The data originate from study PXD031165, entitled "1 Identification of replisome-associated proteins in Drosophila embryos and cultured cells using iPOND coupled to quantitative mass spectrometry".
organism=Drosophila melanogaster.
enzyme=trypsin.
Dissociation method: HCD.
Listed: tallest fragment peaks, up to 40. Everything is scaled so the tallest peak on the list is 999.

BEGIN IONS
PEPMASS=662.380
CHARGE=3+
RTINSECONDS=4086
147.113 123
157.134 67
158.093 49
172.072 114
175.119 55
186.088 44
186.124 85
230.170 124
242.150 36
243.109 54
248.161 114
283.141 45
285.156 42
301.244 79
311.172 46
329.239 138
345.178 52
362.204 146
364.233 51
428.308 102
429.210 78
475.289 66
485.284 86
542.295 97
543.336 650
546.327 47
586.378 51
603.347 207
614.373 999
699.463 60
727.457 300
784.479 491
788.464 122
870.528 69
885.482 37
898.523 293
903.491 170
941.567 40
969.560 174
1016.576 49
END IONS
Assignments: 158.093 int(NA-CO) | 172.072 int(GN) | 186.088 int(NA) | 230.170 tag ion | 242.150 int(ALG) | 243.109 int(GNA) | 285.156 int(LGN) | 301.244 a(1) | 329.239 b(1) | 428.308 b(2) | 543.336 b(3) | 586.378 a(4) | 614.373 b(4) | 699.463 a(5) | 727.457 b(5) | 784.479 b(6) | 870.528 a(7) | 898.523 b(7) | 941.567 a(8) | 969.560 b(8)
Best match: (+229.16)-VVDALGNAIDGK(+229.16)GAIN, probability 90%
Modified residues: a TMT 6/10/11-plex tag on the N-terminus and a TMT 6/10/11-plex tag on K12 | Molecular formula: C81[13C]8H151N21[15N]2O27 | Explained intensity: 69% | Bond coverage: 8 of 15 | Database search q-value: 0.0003 | Precursor neutral mass: 1984.118 Da